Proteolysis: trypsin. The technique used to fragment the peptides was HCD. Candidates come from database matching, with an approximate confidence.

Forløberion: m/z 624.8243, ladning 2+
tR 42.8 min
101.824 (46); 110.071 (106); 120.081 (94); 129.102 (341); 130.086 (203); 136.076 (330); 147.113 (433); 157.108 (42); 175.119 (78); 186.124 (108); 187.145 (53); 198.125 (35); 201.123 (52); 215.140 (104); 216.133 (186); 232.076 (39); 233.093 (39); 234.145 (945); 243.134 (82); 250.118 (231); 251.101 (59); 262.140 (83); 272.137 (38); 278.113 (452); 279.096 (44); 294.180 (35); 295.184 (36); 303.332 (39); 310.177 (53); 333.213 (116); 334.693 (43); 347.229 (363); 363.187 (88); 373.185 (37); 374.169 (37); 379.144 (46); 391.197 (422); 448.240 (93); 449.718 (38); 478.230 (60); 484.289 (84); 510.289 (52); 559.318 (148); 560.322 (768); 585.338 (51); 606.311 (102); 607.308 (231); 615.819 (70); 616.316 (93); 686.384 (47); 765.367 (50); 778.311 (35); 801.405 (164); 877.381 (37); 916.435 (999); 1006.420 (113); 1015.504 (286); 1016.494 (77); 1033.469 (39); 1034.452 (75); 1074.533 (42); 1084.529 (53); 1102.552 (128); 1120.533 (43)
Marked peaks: y1 (147.113), y2 (234.145), y3 (333.213), y4 (448.240), y7 (765.367), b2 (272.137), b4 (484.289), b5 (585.338), b6 (686.384), b7 (801.405), b8 (916.435), b9 (1015.504), y1-H2O (129.102), y1-NH3 (130.086), y2-H2O (216.133), y10-H2O (1074.533), b6-H2O++ (334.693), b8-H2O++ (449.718), b10-H2O (1084.529), precursor-H2O++ (615.819), precursor-NH3++ (616.316), int. LT-CO (187.145), int. LT (215.140)
Peptide matches:
1. RDVLTTDDVSK (0.99)
Chemical formula: C51H89N15O21; Monoisotopic mass: 1247.6357 Da; Mass error: -1.4 ppm; Explained intensity: 48%; Bonds covered: 8 of 10; Neutral mass: 1247.634 Da